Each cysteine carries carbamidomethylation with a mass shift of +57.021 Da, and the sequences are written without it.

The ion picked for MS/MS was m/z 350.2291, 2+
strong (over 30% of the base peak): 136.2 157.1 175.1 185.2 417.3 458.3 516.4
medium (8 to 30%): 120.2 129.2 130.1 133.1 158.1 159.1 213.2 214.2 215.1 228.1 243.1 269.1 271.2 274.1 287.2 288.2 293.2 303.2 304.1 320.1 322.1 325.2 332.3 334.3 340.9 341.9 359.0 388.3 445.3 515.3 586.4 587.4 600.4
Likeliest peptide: VGAIAIR (tentative); or VGALAIR (tentative)
I/L variants: identical fragment masses.
Ions assigned under the best match: 157.1: b(2), 175.1: y(1), 129.2: a(2), 600.4: y(6), 271.2: y(2)-NH3, 359.0: y(3), 288.2: y(2), 228.1: b(3)

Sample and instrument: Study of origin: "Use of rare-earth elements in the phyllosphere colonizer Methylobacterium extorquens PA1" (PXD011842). The sample was prepared from Methylorubrum extorquens PA1. Recorded for this sample: strain: PA1; material: bacterial cells; setting: in planta (Arabidopsis thaliana phyllosphere). The digesting enzyme was trypsin. Precursors were fragmented using HCD; instrument: Orbitrap Fusion. Fragment m/z values are accurate only to about 0.5.